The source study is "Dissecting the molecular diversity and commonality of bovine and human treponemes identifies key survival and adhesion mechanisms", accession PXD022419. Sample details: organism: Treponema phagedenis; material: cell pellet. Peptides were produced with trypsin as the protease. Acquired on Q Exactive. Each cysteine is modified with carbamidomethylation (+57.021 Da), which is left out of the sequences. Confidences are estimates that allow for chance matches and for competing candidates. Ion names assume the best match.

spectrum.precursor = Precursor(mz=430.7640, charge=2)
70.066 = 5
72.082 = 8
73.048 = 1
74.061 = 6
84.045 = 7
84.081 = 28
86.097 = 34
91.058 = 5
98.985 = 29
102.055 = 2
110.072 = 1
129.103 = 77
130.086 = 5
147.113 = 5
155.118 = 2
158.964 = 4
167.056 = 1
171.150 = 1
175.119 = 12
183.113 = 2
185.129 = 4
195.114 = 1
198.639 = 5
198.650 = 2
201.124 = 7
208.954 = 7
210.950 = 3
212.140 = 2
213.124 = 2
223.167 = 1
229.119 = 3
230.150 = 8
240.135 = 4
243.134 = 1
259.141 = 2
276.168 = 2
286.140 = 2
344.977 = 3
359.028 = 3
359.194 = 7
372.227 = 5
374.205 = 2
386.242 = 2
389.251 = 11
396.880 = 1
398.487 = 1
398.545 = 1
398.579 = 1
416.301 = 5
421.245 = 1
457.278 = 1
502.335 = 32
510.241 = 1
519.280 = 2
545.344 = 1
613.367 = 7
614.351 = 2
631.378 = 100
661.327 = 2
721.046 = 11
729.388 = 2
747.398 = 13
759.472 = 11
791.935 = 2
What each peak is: {"74.061": "a1", "84.045": "E-H2O immonium", "84.081": "K-NH3 immonium", "86.097": "L/I immonium", "102.055": "E immonium", "175.119": "y1", "212.140": "b2-H2O", "213.124": "b2-NH3", "230.150": "b2", "243.134": "internal EI", "259.141": "y2-NH3", "276.168": "y2", "359.194": "b3", "372.227": "y3-NH3", "389.251": "y3", "502.335": "y4", "613.367": "y5-H2O", "614.351": "y5-NH3", "631.378": "y5", "759.472": "y6"}
ID: TKEILTR
Match probability: 0.99
Mods: none; Formula: C37H69N11O12; Calculated monoisotopic mass: 859.5127 Da